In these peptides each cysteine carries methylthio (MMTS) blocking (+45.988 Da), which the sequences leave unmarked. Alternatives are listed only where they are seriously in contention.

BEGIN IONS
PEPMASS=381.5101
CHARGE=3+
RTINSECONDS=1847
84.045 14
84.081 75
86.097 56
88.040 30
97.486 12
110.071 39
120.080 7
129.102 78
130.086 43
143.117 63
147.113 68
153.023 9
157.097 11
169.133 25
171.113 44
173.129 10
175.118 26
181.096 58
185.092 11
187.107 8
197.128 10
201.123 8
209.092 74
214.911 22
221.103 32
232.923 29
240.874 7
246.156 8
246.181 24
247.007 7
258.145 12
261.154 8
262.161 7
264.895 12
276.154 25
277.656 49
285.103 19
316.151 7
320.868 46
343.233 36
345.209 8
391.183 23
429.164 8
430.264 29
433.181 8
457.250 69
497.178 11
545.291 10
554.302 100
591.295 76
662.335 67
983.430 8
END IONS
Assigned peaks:
ion	m/z
immonium K-NH3	84.081
immonium D	88.040
immonium H	110.071
y(1)-H2O	129.102
y(1)-NH3	130.086
y(1)	147.113
b(2)-CH4SO	221.103
y(2)	246.181
b(2)	285.103
y(3)	343.233
y(4)	430.264
b(4)-CH4SO	433.181
b(4)	497.178
y(5)	545.291
Matches:
  M[+15.9949]HPDTDSPVK 99%
Modified residues: oxidation on M1 | Elemental formula: C47H75N13O18S | Monoisotopic mass: 1141.5074 Da | Backbone bonds with an ion: 7 of 9 | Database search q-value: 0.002 | Neutral mass: 1141.508 Da
Likely interfering peptide: VASIDEK (2+), giving b(2) 171.113, b(3) 258.145, y(2) 276.154, y(3) 391.183, y(5) 591.295, y(6) 662.335

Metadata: Taxon: Saccharomyces cerevisiae. Recorded for this sample: material: whole cell lysate, affinity pulldown eluate; medium: YPD; time: mid-exponential phase. Digestion: trypsin. The instrument used was Q Exactive.